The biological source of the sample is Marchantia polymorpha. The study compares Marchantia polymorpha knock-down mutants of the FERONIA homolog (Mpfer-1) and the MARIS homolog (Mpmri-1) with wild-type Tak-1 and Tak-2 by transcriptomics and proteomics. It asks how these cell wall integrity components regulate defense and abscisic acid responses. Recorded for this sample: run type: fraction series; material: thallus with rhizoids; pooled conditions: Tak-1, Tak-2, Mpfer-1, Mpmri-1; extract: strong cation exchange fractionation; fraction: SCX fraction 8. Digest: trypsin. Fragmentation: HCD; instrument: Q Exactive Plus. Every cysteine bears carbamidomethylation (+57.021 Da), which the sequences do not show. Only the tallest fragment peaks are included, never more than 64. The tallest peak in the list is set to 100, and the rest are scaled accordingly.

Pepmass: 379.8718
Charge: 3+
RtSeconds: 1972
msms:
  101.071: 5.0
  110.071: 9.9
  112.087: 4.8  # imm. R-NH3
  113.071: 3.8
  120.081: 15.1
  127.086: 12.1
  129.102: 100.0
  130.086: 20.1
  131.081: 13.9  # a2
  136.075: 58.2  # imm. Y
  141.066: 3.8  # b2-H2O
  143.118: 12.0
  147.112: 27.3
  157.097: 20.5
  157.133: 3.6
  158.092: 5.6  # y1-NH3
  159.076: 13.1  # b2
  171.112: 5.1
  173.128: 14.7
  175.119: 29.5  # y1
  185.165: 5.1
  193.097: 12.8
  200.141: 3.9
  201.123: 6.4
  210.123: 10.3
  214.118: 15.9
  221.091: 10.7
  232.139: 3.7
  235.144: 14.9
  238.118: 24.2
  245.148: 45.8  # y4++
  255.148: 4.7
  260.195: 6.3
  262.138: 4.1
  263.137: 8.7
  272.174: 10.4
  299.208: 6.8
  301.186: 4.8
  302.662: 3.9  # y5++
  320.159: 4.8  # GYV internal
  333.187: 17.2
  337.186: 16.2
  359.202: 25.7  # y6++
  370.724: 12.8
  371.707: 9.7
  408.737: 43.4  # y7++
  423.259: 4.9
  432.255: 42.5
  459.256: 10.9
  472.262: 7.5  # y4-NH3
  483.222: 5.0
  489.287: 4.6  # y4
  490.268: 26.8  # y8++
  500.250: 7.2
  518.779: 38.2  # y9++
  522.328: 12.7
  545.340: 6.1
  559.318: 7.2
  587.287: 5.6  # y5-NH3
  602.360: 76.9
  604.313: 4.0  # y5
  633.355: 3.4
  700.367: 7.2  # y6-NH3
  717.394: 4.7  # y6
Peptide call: TGYVLDTGRR
Reliability: 99%
Modified residues: none
Formula: C48H80N16O16
Calculated mass: 1136.5938 Da
Precursor error: -0.2 ppm
Matched intensity: 36%
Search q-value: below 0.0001
Species: Marchantia polymorpha
Residues whose order the peaks leave open: T7-R9